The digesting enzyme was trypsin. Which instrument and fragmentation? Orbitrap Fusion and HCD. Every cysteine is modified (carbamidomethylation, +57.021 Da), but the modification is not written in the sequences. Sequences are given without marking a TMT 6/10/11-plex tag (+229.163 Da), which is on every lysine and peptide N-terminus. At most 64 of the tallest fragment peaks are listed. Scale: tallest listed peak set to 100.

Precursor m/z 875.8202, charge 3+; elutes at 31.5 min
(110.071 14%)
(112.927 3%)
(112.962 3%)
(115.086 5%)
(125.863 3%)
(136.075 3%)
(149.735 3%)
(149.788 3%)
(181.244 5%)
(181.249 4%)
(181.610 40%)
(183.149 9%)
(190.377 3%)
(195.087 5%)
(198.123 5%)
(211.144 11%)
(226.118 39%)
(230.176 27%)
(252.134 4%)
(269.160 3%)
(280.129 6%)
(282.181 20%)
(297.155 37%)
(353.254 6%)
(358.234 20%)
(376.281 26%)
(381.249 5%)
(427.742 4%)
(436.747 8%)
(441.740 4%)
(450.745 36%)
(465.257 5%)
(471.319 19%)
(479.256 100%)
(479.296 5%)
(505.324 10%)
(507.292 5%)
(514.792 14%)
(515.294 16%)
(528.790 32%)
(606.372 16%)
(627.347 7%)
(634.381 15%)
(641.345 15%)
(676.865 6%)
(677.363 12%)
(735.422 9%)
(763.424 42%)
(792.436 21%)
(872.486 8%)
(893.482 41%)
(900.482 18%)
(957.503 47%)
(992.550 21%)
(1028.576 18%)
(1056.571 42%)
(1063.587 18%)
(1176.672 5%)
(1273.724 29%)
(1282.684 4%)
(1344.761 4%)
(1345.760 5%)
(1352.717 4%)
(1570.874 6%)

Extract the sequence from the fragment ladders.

The precursor at m/z 875.8202, charge 3+, has a neutral mass of 2624.439 Da.

The y series is read from the C-terminus and starts from water plus a proton (19.018):
y1 376.281: +357.263 = K(+229.16)
y2 505.324: +129.043 = E
y3 606.372: +101.048 = T
y(n) 792.436: +186.064 = a gap that could be W, or A + D, or E + G
y(n) 893.482: +101.046 = T
y(n) 992.550: +99.068 = V
y(n) 1063.587: +71.037 = A
y(n) 1176.672: +113.085 = L/I
y(n) 1273.724: +97.052 = P
y(n) 1344.761: +71.037 = A
Going from the last y ion to the whole peptide (MH+): 1280.69 = an unassigned stretch

Take a proton (1.007) as the start and read the b series from the N-terminus:
b1 358.234: +357.227 = Q with the terminal +229.16
b2 471.319: +113.085 = L/I
b3 634.381: +163.062 = Y
b4 763.424: +129.043 = E
b5 900.482: +137.058 = H
b6 957.503: +57.021 = G
b7 1056.571: +99.068 = V
b(n) 1352.717: +296.146 = an unassigned stretch

b 1056.571 plus y 1344.761 differs from the neutral mass plus two protons by 225.12 = a gap that could be P + Q

What the steps support is QLYEHGV[225.12 Da]APLAVT[186.064 Da]TEK; they leave the rest open. Any L could be I.

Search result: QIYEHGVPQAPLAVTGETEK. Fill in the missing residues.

225.12: PQ, 225.111 by calculation
186.064: GE, 186.064 by calculation
The whole peptide comes to 2624.422 Da, against 2624.439 measured.

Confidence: 99%
Fragment annotation: imm(H) 110.071 | imm(Y) 136.075 | internal PL-CO 183.149 | internal HG 195.087 | internal PQ-CO 198.123 | internal PL 211.144 | internal PQ 226.118 | internal APL 282.181 | internal PQA 297.155 | b1 358.234 | y1 376.281 | internal PLAV 381.249 | b5-H2O^2 441.740 | b5^2 450.745 | b2 471.319 | b6^2 479.256 | y2 505.324 | internal PQAPL 507.292 | b7^2 528.790 | y3 606.372 | b3 634.381 | b9^2 641.345 | b10^2 676.865 | b4 763.424 | y5 792.436 | a5 872.486 | y6 893.482 | b5 900.482 | b6 957.503 | y7 992.550 | a7 1028.576 | b7 1056.571 | y8 1063.587 | y9 1176.672 | y10 1273.724 | y11 1344.761 | y11 iso1 1345.760 | b10 1352.717